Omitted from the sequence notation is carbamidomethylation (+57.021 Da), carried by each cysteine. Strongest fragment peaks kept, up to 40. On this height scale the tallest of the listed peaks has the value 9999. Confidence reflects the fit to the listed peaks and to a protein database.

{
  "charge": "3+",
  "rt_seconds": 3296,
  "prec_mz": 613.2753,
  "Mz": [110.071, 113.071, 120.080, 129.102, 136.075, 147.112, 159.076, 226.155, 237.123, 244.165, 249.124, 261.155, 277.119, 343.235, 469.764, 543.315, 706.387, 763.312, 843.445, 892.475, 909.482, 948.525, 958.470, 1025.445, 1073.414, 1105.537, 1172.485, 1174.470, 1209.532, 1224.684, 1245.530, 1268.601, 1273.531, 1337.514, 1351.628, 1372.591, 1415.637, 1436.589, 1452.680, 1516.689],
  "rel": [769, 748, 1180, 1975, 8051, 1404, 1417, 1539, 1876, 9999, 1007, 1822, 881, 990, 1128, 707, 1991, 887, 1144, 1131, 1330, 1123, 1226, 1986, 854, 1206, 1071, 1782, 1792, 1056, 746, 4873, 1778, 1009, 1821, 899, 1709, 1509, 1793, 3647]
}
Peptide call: GTYTM(ox)YFDHYAEVPK (confidence 99%)
Modifications: oxidation on M5; Formula: C85H116N18O26S; Theoretical neutral mass: 1836.8029 Da; Precursor mass error: +0.6 ppm; Intensity explained: 62%; Backbone bonds with an ion: 12 of 14; Measured neutral mass: 1836.804 Da
Matched peaks: y1 (147.11), y2 (244.17), y3 (343.24), y5 (543.32), y6 (706.39), y7 (843.45), y8 (958.47), y9 (1105.54), y10 (1268.60), y11 (1415.64), y12 (1516.69), b2 (159.08), y1-H2O (129.10), y2-H2O (226.16), y12-CH4SO (1452.68), Imm-H (110.07), Imm-F (120.08), Imm-Y (136.08)

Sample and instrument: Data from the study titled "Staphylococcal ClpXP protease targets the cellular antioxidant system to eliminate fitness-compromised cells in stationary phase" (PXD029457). The sample was sourced from Staphylococcus aureus. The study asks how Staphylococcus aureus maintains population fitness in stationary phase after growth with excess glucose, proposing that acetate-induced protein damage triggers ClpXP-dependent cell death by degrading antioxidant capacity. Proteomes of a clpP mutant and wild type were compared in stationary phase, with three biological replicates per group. Enzymatic digestion was performed using trypsin. Spectra from Orbitrap Fusion Lumos.